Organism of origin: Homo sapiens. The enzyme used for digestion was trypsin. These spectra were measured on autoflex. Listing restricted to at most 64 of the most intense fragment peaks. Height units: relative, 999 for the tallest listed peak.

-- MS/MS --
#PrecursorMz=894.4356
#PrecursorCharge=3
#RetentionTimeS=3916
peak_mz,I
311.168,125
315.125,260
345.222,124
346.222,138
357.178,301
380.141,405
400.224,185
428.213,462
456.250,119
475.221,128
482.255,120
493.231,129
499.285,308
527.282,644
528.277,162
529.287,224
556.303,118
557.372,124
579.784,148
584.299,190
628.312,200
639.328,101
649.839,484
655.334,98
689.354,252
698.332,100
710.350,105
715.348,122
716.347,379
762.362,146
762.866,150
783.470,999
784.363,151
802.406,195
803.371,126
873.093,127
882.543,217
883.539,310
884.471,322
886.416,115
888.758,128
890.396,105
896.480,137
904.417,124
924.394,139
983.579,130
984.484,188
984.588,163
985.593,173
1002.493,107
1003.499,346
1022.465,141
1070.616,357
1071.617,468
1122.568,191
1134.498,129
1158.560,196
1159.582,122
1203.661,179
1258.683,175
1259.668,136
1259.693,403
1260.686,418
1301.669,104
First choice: GRPLAC(+57.02)FLNEPYLQVDFHTEM(+15.99)K
Est. probability: 60%
Matched peaks: 628.312 -> b11²⁺ | 1158.560 -> b10 | 802.406 -> b7 | 762.866 -> y12²⁺ M+1 | 579.784 -> b10²⁺ | 762.362 -> y12²⁺ | 1022.465 -> y8 | 888.758 -> prec-NH3³⁺ | 873.093 -> prec-CH4SO³⁺ | 1002.493 -> b17-NH3²⁺ | 655.334 -> b6